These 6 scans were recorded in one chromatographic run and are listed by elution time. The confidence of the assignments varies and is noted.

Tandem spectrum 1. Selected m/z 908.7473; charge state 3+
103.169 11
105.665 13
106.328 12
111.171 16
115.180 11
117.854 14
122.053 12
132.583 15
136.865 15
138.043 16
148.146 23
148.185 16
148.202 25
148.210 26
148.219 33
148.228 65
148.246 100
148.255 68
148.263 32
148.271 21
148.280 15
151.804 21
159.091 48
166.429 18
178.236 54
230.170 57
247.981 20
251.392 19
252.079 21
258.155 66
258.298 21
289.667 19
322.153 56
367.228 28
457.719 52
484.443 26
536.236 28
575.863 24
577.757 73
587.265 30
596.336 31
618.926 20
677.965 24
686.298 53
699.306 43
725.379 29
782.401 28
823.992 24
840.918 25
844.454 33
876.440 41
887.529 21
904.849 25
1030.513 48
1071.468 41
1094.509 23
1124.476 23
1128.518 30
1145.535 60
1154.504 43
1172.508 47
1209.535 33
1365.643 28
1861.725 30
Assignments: 322.153 y2 | 1094.509 y10 | 1209.535 y11 | 1365.643 y13 | 367.228 b1 | 596.336 b3 | 725.379 b4 | 782.401 b5 | 1071.468 b7 | 536.236 b7^2 | 1172.508 b8 | 258.155 y2-CH4SO | 844.454 y8-CH4SO | 1030.513 y10-CH4SO | 1145.535 y11-CH4SO | 289.667 b3-H2O^2 | 1154.504 b8-H2O | 577.757 b8-H2O^2 | 699.306 b10-H2O^2 | 159.091 immonium W | 230.170 intact tag
Peptide matches: {"(tmt)-HTQEGC(cam)ETWGVN(deam)GETGTLVDM(ox)R isolated at M+1": "60%", "none of these": "40%"}
Neutral mass: 2723.220 Da (M+1 peak)

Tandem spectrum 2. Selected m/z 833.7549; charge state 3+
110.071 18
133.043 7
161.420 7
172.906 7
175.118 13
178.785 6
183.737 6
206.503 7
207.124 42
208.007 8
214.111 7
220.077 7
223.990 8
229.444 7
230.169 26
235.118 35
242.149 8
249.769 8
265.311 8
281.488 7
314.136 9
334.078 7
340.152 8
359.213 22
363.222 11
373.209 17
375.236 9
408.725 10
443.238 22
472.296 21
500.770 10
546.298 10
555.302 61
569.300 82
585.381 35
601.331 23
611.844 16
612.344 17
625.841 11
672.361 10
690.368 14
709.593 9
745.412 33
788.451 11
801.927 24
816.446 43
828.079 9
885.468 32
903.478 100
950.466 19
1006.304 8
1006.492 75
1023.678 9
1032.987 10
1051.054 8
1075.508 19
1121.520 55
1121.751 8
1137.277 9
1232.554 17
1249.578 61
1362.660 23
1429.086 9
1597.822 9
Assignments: 175.118 y1 | 375.236 y3 | 601.331 y5 | 672.361 y6 | 1006.492 y9 | 1121.520 y10 | 1249.578 y11 | 1362.660 y12 | 359.213 b1 | 472.296 b2 | 585.381 b3 | 745.412 b4 | 816.446 b5 | 903.478 b6 | 569.300 b8^2 | 625.841 b9^2 | 1232.554 y11-NH3 | 885.468 b6-H2O | 788.451 a5 | 828.079 precursor-NH3^3 | 207.124 internal PH-CO | 235.118 internal PH | 242.149 internal IQ | 314.136 internal PES | 110.071 immonium H | 133.043 immonium C(cam) | 230.169 intact tag
Peptide matches: {"(tmt)-EIIC(cam)ASPHIQN(deam)GNYAPESIR": "98%"}
Modifications: a TMT 6/10/11-plex tag on the N-terminus, carbamidomethylation on C4 and deamidation on N11; Neutral mass: 2498.243 Da

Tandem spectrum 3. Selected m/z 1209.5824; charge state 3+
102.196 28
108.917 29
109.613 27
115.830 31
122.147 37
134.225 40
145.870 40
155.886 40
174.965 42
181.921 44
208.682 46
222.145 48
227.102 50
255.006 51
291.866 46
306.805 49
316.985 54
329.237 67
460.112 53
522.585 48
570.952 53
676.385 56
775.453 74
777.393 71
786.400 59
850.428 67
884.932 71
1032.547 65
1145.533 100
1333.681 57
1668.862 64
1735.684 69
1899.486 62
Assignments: 1145.533 y10 | 329.237 b1 | 676.385 b4 | 775.453 b5 | 1032.547 b7 | 1333.681 b10 | 786.400 b12^2 | 850.428 b13^2 | 777.393 b12-H2O^2 | 884.932 b14-H2O^2
Peptide matches: {"(tmt)-VFEAVEQVSDHTQSPEEEPIPADQLQASC(cam)R isolated at M+1": "90%"}
Modifications: a TMT 6/10/11-plex tag on the N-terminus and carbamidomethylation on C29; Neutral mass: 3625.725 Da (M+1 peak)

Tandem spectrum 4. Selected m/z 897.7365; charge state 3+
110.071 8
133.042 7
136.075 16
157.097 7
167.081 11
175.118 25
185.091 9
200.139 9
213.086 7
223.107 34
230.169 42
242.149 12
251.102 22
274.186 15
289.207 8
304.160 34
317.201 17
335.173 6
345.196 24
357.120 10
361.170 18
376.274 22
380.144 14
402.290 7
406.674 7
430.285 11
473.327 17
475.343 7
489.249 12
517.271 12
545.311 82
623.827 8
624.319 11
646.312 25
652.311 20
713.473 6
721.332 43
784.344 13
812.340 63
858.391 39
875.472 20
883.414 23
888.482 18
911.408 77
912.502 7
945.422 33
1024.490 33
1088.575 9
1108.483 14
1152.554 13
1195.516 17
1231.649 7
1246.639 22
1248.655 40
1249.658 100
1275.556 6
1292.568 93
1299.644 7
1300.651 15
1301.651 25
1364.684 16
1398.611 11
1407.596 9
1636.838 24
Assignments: 175.118 y1 | 274.186 y2 | 517.271 y4 | 646.312 y5 | 858.391 y7 | 945.422 y8 | 1108.483 y9 | 1195.516 y10 | 1292.568 y11 | 1407.596 y12 | 345.196 b1 | 489.249 b3 | 652.311 b4 | 812.340 b5 | 911.408 b6 | 1024.490 b7 | 1152.554 b8 | 1398.611 b10 | 317.201 a1 | 624.319 a4 | 784.344 a5 | 883.414 a6 | 157.097 internal PS-CO | 167.081 internal PS-H2O | 185.091 internal PS | 213.086 internal DP | 223.107 internal SY-CO | 242.149 internal LQ | 251.102 internal SY | 133.042 immonium C(cam) | 136.075 immonium Y | 230.169 intact tag
Peptide matches: {"(tmt)-N(deam)GSYC(cam)VLQMDPSYSPDENEVR isolated at M+1": "90%"}
Modifications: a TMT 6/10/11-plex tag on the N-terminus, deamidation on N1 and carbamidomethylation on C5; Neutral mass: 2690.188 Da (M+1 peak)

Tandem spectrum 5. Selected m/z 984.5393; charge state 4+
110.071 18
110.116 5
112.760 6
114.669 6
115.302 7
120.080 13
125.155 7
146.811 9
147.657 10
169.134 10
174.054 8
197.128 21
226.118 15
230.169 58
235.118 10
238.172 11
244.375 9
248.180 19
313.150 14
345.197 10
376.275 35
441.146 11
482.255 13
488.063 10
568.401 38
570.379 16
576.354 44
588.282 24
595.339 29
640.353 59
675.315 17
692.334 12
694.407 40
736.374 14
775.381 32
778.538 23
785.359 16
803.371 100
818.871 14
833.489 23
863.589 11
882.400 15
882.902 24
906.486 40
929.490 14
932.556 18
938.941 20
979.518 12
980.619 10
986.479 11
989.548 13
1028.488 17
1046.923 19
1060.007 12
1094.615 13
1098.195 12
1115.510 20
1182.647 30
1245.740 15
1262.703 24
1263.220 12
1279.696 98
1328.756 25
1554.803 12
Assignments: 929.490 y8 | 1182.647 y11 | 1279.696 y12 | 640.353 y12^2 | 1262.703 y22^2 | 588.282 b4 | 675.315 b5 | 803.371 b6 | 1028.488 b8 | 1115.510 b9 | 989.548 b15^2 | 1094.615 b17^2 | 785.359 b6-H2O | 882.400 b7-H2O | 775.381 a6 | 313.150 internal SQP | 568.401 internal PLK(tmt) | 778.538 internal PLK(tmt)PL | 863.589 internal PVVPLK(tmt) | 230.169 intact tag
Peptide matches: {"(tmt)-GDGESQPQSPVVPLK(tmt)PLPTPGDPPGVALLQAEER isolated at M+1": "90%"}
Modifications: a TMT 6/10/11-plex tag on the N-terminus and a TMT 6/10/11-plex tag on K15; Neutral mass: 3934.128 Da (M+1 peak)

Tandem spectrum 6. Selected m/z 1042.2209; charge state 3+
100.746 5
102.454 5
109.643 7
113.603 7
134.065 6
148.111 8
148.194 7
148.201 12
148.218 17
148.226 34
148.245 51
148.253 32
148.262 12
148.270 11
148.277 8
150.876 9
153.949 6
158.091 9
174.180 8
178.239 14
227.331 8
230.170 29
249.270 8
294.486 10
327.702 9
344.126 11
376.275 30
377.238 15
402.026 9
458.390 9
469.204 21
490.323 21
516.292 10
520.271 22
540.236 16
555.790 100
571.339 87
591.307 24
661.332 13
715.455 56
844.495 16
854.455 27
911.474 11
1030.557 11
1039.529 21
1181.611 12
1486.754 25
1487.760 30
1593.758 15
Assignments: 376.275 y1 | 715.455 y4 | 844.495 y5 | 1030.557 y7 | 1486.754 y11 | 571.339 b4 | 854.455 b7 | 911.474 b8 | 1039.529 b9 | 1181.611 b11 | 344.126 internal PMD | 469.204 internal PGEGQ | 540.236 internal PGEGQA | 230.170 intact tag | 1487.760 y11 isotope
Peptide matches: {"(tmt)-AAQAPGEGQAAASLLAPMDLGEEPLEK(tmt) isolated at M+2": "90%"}
Modifications: a TMT 6/10/11-plex tag on the N-terminus and a TMT 6/10/11-plex tag on K27; Neutral mass: 3123.641 Da (M+2 peak)

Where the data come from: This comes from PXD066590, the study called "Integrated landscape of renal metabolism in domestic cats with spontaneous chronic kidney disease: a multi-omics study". The origin of the sample is Felis catus. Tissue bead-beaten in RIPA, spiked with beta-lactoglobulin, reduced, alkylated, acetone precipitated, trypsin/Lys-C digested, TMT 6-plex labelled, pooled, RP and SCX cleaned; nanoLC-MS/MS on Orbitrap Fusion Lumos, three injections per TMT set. Sample conditions: material: kidney cortex. Protease for the digest: trypsin. For these measurements the instrument was Orbitrap Fusion Lumos.